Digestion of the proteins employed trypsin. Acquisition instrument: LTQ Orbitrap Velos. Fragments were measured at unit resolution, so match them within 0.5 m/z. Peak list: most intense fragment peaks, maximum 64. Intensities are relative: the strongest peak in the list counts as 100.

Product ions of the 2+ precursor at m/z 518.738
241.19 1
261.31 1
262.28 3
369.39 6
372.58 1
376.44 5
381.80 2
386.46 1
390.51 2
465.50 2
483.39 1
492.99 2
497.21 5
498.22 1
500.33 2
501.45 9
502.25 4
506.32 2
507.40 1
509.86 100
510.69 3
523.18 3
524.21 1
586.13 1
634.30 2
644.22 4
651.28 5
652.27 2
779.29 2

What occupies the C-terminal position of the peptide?
Lysine (K).

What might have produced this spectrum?
QEQQFNDK [secure]

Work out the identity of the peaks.
262.28 y2, 369.39 b3-NH3, 376.44 y3, 497.21 b4-NH3, 498.22 b4-NH3 13C, 509.86 precursor-H2O²⁺, 523.18 y4, 524.21 y4 13C, 644.22 b5-NH3, 651.28 y5, 652.27 y5 13C, 779.29 y6

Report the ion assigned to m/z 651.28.
mz=651.28; ion=y5; description=the last 5 residues (QFNDK), charge 1+

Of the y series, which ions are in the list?
y2, y3, y4, y5 and y6.

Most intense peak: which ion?
Peak m/z 509.86 -> precursor-H2O²⁺: the whole peptide after loss of water.

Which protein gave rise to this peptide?
Vitellogenin (V9HZ14), residues 1826 to 1833; it is shared, with other genes numbering 2.